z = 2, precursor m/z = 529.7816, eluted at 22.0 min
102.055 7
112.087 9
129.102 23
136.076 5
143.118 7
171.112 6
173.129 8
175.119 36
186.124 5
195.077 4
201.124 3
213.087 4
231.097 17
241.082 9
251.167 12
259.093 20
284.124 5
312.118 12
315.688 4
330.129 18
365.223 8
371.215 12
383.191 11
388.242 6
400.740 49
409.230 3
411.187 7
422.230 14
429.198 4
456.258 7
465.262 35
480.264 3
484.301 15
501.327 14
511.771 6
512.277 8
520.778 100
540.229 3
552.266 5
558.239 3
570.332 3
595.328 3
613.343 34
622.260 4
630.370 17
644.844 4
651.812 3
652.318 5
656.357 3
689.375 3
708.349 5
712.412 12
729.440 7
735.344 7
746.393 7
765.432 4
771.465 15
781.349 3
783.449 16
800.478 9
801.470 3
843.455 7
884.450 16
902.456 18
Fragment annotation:
175.119: y1
388.242: y3
501.327: y4
251.167: y4++
630.370: y5
315.688: y5++
729.440: y6
365.223: y6++
800.478: y7
400.740: y7++
465.262: y8++
259.093: b2
330.129: b3
429.198: b4
558.239: b5
884.450: b8
371.215: y3-NH3
484.301: y4-NH3
613.343: y5-NH3
712.412: y6-NH3
783.449: y7-NH3
456.258: y8-H2O++
241.082: b2-H2O
312.118: b3-H2O
411.187: b4-H2O
540.229: b5-H2O
102.055: a1
231.097: a2
520.778: parent-H2O++
143.118: int AV-CO
171.112: int AV
112.087: Imm-R-NH3
Peptide candidates:
* EEAVELGRR (0.99)
Modifications: none | Formula: C43H75N15O16 | Mass error: -2.8 ppm | Intensity explained: 72% | Bonds covered: 7 of 8 | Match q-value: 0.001 | Observed mass: 1057.549 Da

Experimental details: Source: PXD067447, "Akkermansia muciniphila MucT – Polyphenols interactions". The sample was prepared from Akkermansia muciniphila ATCC BAA-835. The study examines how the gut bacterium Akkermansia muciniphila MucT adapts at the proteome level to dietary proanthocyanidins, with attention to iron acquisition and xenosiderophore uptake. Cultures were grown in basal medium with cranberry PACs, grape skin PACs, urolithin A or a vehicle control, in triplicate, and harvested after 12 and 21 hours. Conditions of this sample: strain: MucT (ATCC BAA-835); material: cells; medium: basal medium; treatment: vehicle control; time: 12 h. The protease used was trypsin. Peptides were fragmented with HCD and the spectra were recorded on Orbitrap Exploris 480.